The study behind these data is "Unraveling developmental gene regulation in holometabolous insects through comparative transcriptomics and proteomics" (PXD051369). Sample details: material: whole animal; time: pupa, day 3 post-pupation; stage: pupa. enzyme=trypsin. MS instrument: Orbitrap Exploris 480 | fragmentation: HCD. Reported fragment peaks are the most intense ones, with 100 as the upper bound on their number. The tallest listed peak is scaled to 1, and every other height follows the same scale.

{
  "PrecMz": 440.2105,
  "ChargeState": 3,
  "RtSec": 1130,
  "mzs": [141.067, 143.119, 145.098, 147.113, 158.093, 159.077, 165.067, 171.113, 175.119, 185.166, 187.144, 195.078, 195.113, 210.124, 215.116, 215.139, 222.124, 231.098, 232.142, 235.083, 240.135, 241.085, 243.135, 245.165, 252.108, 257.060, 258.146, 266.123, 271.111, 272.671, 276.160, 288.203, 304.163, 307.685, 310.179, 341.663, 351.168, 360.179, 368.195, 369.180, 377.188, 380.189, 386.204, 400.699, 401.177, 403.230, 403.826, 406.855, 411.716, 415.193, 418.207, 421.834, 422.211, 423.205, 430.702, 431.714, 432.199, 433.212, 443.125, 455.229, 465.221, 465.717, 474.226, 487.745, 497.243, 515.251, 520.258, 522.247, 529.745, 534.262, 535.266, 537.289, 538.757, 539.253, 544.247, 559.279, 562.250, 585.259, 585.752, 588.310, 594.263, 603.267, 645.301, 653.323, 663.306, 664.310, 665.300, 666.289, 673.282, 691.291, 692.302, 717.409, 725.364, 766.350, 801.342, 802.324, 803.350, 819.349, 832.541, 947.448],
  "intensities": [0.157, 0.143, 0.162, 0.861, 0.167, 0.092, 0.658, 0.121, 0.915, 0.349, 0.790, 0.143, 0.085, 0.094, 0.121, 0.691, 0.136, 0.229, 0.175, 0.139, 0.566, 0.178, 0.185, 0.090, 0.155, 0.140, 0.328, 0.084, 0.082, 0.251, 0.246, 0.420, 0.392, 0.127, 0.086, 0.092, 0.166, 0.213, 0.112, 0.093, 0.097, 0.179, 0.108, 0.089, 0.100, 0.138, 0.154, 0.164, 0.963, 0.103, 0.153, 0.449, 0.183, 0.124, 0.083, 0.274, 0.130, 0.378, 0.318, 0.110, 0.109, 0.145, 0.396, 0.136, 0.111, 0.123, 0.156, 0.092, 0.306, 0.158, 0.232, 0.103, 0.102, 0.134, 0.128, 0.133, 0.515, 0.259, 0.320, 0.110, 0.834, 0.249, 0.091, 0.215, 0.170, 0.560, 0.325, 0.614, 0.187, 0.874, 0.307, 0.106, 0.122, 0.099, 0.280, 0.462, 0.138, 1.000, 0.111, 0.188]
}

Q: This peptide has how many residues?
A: A total of 10 residues.

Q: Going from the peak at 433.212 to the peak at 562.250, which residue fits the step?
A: Here the gap is 129.038, a match for glutamate (E) with its residue mass of 129.043.

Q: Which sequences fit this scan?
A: IEEKQEEEER, probability 99%

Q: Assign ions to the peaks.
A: y1-NH3 at 158.093; y1 at 175.119; a2 at 215.139; b2 at 243.135; y2 at 304.163; int(EKQ-H2O) at 368.195; int(EKQ) at 386.204; y6-H2O 2+ at 401.177; y3-H2O at 415.193; y3 at 433.212; y7-H2O 2+ at 465.221; y7-NH3 2+ at 465.717; y7 2+ at 474.226; int(EEKQ) at 515.251; y8-H2O 2+ at 529.745; y8 2+ at 538.757; y4-H2O at 544.247; y4 at 562.250; y9-H2O 2+ at 594.263; y9 2+ at 603.267; y5-H2O at 673.282; y5 at 691.291; y6-H2O at 801.342; y6-NH3 at 802.324; y6 at 819.349; y7 at 947.448